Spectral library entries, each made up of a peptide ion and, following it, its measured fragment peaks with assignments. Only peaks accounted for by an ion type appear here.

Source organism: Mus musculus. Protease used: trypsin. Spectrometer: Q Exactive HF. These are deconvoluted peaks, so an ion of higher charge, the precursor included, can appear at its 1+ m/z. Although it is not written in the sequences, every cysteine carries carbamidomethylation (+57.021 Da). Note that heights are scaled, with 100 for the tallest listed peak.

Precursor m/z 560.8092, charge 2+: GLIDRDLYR
136.076,15 imm Y
143.118,18 a2
158.093,4 y1-17
171.113,8 b2
175.119,24 y1
451.267,14 y3
670.354,11 b6
722.396,12 y5
783.438,3 b7
820.397,9 y6-17
918.507,3 a8
933.481,8 y7-17
946.501,5 b8
1120.614,100 precursor
ID confidence: 0.99

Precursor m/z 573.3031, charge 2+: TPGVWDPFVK
120.081,14 imm F
127.087,6 internal PG-28
129.103,24 y1-18
130.087,15 y1-17
147.113,24 y1
155.082,28 internal PG
159.092,6 imm W
171.113,36 a2
199.108,24 b2
217.134,6 internal PF-28
228.171,3 y2-18
238.119,7 b3-18
245.129,21 internal PF
246.182,22 y2
254.150,17 internal PGV
256.130,29 b3
302.114,4 internal WD
327.203,22 a4
337.188,5 b4-18
344.197,17 internal PFV
355.198,14 b4
360.156,3 internal DPF
393.250,4 y3
440.230,4 internal PGVW
490.303,100 y4
555.257,23 internal PGVWD
605.330,8 y5
638.294,5 b6-18
656.305,14 b6
791.409,30 y6
890.478,7 y7
947.500,29 y8
1044.554,19 y9
ID confidence: 0.99